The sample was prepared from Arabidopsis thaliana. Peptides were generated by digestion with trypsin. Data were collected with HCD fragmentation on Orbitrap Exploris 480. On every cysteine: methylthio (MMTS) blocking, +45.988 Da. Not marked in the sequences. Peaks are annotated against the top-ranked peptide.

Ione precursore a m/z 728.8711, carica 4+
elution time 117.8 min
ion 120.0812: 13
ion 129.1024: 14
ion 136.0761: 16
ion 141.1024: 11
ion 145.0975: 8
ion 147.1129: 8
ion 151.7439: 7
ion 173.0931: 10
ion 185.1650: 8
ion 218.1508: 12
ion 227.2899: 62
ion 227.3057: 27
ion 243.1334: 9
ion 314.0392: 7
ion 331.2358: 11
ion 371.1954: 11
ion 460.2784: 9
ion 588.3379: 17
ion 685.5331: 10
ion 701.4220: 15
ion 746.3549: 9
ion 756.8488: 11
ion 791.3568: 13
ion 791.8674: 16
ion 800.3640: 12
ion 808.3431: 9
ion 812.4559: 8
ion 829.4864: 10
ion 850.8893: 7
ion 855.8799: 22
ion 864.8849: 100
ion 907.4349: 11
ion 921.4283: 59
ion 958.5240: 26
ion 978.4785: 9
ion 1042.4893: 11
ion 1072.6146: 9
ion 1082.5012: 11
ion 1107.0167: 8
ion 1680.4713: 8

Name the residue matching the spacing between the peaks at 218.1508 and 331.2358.
A difference of 113.0850 is observed; it matches leucine or isoleucine (L/I), residue mass 113.0841.

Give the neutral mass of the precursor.
Result 2911.455 Da; calc: (m/z − 1.00728) × 4.

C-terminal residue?
Lysine, written K.

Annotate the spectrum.
147.1129 is y1 +K, 218.1508 is y2 +A, 331.2358 is y3 +I, 460.2784 is y4 +E, 588.3379 is y5 +Q, 701.4220 is y6 +L, 829.4864 is y7 +Q, 958.5240 is y8 +E, 756.8488 is b12^2, 800.3640 is b13^2 +S, 864.8849 is b14^2 +E, 921.4283 is b15^2 +I, 1042.4893 is b17^2 +IE, 129.1024 is y1-H2O, 812.4559 is y7-NH3, 791.3568 is b13-H2O^2, 855.8799 is b14-H2O^2, 243.1334 is int(EI), 371.1954 is int(IEQ), 120.0812 is immonium F

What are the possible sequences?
{"LWEHDSTQRPDFSEIIEQLQEIAK": "90%"}

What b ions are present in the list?
b12, b13, b14, b15 and b17.

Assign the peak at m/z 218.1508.
Assignment for m/z 218.1508: y2, i.e. the last 2 residues (AK), charge 1+.

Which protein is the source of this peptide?
Serine/threonine-protein kinase STY46 (STY46, F4JTP5), residues 521 to 544 (other genes whose proteins hold it: 2).